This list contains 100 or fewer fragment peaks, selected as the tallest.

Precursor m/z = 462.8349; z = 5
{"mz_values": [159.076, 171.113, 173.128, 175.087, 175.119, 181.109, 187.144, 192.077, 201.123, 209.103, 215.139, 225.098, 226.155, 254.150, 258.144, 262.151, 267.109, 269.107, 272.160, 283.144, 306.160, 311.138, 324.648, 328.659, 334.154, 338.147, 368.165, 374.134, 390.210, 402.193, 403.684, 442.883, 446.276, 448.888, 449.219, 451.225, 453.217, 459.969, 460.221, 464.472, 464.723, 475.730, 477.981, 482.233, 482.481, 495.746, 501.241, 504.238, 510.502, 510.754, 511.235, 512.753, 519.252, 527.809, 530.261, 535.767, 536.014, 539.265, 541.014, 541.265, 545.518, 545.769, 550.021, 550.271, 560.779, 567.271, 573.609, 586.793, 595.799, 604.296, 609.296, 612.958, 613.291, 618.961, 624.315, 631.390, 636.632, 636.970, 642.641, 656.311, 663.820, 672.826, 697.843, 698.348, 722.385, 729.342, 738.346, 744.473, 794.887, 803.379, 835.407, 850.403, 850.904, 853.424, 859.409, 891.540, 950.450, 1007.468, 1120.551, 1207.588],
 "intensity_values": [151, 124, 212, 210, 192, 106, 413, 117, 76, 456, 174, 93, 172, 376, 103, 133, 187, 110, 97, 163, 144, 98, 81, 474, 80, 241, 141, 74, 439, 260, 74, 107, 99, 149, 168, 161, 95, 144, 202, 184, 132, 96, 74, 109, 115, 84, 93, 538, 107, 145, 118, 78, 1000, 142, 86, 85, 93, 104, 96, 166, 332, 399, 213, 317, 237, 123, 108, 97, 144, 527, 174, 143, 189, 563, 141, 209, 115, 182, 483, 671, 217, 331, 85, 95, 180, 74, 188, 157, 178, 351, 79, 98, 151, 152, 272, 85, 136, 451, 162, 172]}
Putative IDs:
1) LGTIAHEIMHSLGFFHEQSR (very high)
Mods: none
Calculated mass: 2309.1375 Da
Mass error: +0.3 ppm
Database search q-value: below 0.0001
Observed mass: 2309.138 Da
Order not fixed by the main ion series: L1-G2
Fragment assignments: 159.076 (int. GT), 171.113 (b2), 173.128 (int. SL-CO), 175.119 (y1), 181.109 (int. AH-CO), 187.144 (int. TI-CO), 201.123 (int. SL), 209.103 (int. AH), 215.139 (int. TI), 225.098 (int. HS), 254.150 (b3-H2O), 258.144 (int. SLG), 262.151 (y2), 267.109 (int. HE), 269.107 (int. MH), 272.160 (b3), 328.659 (y5^2), 338.147 (int. AHE), 390.210 (y3), 402.193 (y6^2), 448.888 (y11^3), 449.219 (y11^3 13C), 475.730 (y7^2), 501.241 (y4-H2O), 504.238 (y8^2), 511.235 (int. HEIM), 519.252 (y4), 530.261 (y13^3), 560.779 (y9^2), 586.793 (b11-H2O^2), 595.799 (b11^2), 604.296 (y10^2), 618.961 (y15^3), 642.641 (y16^3), 656.311 (y5), 663.820 (y11-H2O^2), 672.826 (y11^2), 722.385 (b7), 729.342 (y12-H2O^2), 738.346 (y12^2), 794.887 (y13^2), 803.379 (y6), 850.403 (y14-H2O^2), 850.904 (y14-NH3^2), 859.409 (y14^2), 950.450 (y7), 1007.468 (y8), 1120.551 (y9), 1207.588 (y10)

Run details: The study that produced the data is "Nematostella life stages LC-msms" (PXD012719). organism=Nematostella vectensis. Digestion enzyme: trypsin. The spectra come from Q Exactive, and fragmentation was by HCD.